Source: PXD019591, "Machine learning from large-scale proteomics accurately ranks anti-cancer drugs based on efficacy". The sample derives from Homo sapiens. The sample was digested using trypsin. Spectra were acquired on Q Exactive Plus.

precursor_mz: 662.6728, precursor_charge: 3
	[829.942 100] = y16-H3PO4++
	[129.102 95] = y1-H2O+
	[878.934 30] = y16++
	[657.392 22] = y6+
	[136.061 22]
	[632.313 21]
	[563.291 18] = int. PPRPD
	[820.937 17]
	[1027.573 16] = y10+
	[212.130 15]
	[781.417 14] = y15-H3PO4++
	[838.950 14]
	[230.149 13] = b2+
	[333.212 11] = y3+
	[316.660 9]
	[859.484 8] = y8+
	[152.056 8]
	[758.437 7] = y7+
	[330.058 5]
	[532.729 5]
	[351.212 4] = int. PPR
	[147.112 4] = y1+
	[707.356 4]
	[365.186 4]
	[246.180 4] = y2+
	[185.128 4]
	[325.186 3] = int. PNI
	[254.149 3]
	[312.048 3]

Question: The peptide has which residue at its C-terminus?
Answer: Residue: lysine (K).

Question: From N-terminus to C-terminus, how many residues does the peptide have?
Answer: 18 residues.

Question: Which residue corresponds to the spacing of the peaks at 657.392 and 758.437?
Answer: The gap comes to 101.045. The residue that fits is threonine (T), residue mass 101.048.

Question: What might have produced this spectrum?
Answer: TKPPRPDS(ph)PATTPNISVK (confidence 0.99)